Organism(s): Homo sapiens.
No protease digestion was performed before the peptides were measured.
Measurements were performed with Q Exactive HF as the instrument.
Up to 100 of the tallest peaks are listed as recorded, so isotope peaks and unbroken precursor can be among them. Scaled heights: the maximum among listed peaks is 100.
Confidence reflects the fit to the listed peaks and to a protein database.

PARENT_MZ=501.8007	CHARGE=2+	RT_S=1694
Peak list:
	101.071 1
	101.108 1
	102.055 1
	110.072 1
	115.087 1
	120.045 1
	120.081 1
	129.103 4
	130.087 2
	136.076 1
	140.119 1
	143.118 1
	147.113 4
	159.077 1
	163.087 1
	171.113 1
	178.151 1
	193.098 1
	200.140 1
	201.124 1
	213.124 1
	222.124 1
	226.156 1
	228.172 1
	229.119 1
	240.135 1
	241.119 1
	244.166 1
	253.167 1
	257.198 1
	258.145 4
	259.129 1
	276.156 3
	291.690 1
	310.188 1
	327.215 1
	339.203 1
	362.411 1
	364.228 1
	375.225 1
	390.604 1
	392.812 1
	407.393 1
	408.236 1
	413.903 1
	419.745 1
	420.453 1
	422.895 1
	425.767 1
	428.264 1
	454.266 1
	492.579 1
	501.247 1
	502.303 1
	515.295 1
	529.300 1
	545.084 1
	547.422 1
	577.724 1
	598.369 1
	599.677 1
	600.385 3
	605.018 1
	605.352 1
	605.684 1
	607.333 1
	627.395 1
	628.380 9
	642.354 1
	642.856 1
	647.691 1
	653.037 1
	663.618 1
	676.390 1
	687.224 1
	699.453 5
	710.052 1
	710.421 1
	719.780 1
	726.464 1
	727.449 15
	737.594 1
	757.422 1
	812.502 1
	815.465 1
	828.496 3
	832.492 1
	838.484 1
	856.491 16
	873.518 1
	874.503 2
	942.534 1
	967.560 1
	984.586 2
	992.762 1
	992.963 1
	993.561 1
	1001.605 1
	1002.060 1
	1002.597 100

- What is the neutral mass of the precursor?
  1001.587 Da. Working: subtract the proton mass 1.00728 from the m/z, then multiply by 2.

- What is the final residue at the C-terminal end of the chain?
  The residue is lysine (K).

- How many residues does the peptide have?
  It has 9 residues.

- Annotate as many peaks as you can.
  147.113 is y1 +K | 276.156 is y2 +E | 375.225 is y3 +V | 676.390 is y6 +TSI | 832.492 is y7 +R | 171.113 is b2 +AV | 327.215 is b3 +R | 428.264 is b4 +T | 515.295 is b5 +S | 628.380 is b6 +I | 727.449 is b7 +V | 364.228 is b7^2 | 856.491 is b8 +E | 129.103 is y1-H2O | 130.087 is y1-NH3 | 258.145 is y2-H2O | 259.129 is y2-NH3 | 815.465 is y7-NH3 | 408.236 is y7-NH3^2 | 310.188 is b3-NH3 | 710.421 is b7-NH3 | 838.484 is b8-H2O | 419.745 is b8-H2O^2 | 143.118 is a2 | 600.385 is a6 | 699.453 is a7 | 828.496 is a8 | 1002.597 is prec | 101.108 is immonium K | 102.055 is immonium E

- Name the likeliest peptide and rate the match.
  {"AVRTSIVEK": "firm"}

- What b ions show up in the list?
  b2, b3, b4, b5, b6, b7 and b8.

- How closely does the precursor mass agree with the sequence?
  The calculated m/z comes out at 501.8007, for an error of -0.1 ppm.

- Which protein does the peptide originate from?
  Queuine tRNA-ribosyltransferase catalytic subunit 1 (QTRT1, Q9BXR0), residues 359 to 367.